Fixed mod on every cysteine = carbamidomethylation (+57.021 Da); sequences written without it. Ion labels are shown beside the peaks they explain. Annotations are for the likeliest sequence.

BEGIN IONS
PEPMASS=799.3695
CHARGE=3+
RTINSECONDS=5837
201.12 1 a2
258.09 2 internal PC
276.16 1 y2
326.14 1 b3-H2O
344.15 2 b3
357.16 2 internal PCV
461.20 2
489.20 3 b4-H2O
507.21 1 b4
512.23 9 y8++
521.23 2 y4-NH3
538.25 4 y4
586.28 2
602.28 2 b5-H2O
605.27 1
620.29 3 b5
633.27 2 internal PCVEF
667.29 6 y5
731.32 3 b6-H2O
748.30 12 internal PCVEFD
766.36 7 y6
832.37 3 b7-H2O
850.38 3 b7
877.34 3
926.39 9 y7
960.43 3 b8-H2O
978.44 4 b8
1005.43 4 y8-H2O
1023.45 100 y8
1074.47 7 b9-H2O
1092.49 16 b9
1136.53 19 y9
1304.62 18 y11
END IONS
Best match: EVDYLETQNPALPCVEFDEK, probability 99%
Chemical formula: C105H158N24O38S; Calculated mass: 2395.0890 Da; Cleavages seen: 13 of 19; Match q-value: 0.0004; From protein: Olfactomedin-like protein 3 (OLFML3, Q9NRN5); Protein's organism: Homo sapiens; Order not fixed by the main ion series: E1-D3, E6-T7, P10-A11, F17-D18, E19-K20

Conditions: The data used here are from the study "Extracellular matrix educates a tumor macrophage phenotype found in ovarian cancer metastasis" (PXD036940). Species sampled: Homo sapiens. Sample conditions: clinical group: ovarian cancer metastasis; extract: ECM enrichment, urea solubilization, trypsin digest. The protein sample was treated with trypsin for digestion. Note that the instrument was Q Exactive.